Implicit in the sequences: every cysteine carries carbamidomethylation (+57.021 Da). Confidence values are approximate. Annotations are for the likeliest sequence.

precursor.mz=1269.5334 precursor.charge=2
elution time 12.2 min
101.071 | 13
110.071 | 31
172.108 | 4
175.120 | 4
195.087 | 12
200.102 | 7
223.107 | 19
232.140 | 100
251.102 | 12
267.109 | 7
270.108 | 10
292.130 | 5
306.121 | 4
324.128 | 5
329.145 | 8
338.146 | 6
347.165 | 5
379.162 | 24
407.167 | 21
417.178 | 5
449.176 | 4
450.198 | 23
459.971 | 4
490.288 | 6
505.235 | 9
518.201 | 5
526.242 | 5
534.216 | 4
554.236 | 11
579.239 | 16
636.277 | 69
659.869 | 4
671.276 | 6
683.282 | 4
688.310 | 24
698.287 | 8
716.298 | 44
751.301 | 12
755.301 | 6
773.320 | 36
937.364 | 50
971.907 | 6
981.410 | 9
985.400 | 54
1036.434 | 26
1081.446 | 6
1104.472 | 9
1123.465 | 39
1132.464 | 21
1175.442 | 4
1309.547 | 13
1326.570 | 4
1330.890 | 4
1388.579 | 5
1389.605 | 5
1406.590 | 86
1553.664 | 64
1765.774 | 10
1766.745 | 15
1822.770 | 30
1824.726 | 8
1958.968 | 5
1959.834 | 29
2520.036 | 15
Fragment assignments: 101.07 -> imm(Q), 110.07 -> imm(H), 172.11 -> internal-QA-CO, 175.12 -> y1, 195.09 -> internal-HG, 200.10 -> internal-QA, 223.11 -> a2, 232.14 -> y2, 251.10 -> b2, 267.11 -> internal-EH, 270.11 -> internal-GPD, 292.13 -> internal-YQ, 306.12 -> internal-EHG-H2O, 324.13 -> internal-EHG, 329.15 -> internal-QAE, 338.15 -> internal-AEH, 347.17 -> y3, 379.16 -> b3, 407.17 -> internal-HGPD, 417.18 -> internal-GPDF, 450.20 -> b4, 505.24 -> y5, 579.24 -> b5, 636.28 -> y6, 698.29 -> b6-H2O, 716.30 -> b6, 751.30 -> y7, 773.32 -> b7, 937.36 -> y9, 971.91 -> y18-NH3^2+, 985.40 -> b9, 1036.43 -> y10, 1104.47 -> a10, 1123.47 -> y11, 1132.46 -> b10, 1309.55 -> y12, 1388.58 -> y13-H2O, 1406.59 -> y13, 1553.66 -> y14, 1822.77 -> y17, 1959.83 -> y18
Proposed sequence: SYQAEHGPDFPWSVGEDMSADGR
Posterior probability: 99%
Elemental formula: C109H152N30O39S
Mass error: -1.2 ppm
Explained intensity: 85%
Precursor neutral mass: 2537.052 Da

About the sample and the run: The study provides deep-scale proteomes of cell lines used in SARS-CoV-2 research (Calu-3, Caco-2, ACE2-transfected A549 and Vero E6) and follows proteome changes in Vero E6 cells on viral infection. It also builds spectral libraries for DIA and PRM assays of SARS-CoV-2 proteins. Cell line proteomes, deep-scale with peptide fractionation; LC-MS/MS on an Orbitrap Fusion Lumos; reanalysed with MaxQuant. Proteins were digested with trypsin. The peptides were measured on Orbitrap Fusion Lumos.